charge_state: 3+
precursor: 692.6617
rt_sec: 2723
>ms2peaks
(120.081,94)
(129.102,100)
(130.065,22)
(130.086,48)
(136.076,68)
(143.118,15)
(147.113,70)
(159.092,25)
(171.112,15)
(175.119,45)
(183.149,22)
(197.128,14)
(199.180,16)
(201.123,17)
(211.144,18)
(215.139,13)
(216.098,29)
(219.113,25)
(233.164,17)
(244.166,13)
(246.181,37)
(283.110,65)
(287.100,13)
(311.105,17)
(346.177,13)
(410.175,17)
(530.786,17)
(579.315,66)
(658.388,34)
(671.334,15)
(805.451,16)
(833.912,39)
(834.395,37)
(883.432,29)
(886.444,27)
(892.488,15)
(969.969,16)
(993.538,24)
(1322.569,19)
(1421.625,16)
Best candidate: M[+15.9949]YVTLDRYENDWEVVK
Confidence in the match: 0.90
Close rivals: none
Elemental formula: C93H138N22O30S | Calculated mass: 2074.9670 Da | Precursor mass error: -1.8 ppm | Intensity explained: 45% | Cleavages seen: 4 of 15 | Source protein: 2,3-bisphosphoglycerate-independent phosphoglycerate mutase 1 (PGM1, O04499) | Location: 206-221 | Organism: Arabidopsis thaliana | Neutral mass: 2074.963 Da
Interpreted peaks:
  147.113 y1
  246.181 y2
  833.912 y13++
  883.432 y14++
  311.105 b2
  410.175 b3
  129.102 y1-H2O
  130.086 y1-NH3
  346.177 b3-CH4SO
  283.110 a2
  671.334 precursor-CH4SO+++
  136.076 immonium Y
  159.092 immonium W

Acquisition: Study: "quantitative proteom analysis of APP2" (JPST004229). Taxonomy: Arabidopsis thaliana. Protein digestion was performed with trypsin. MS instrument: Orbitrap Exploris 480 | fragmentation: HCD.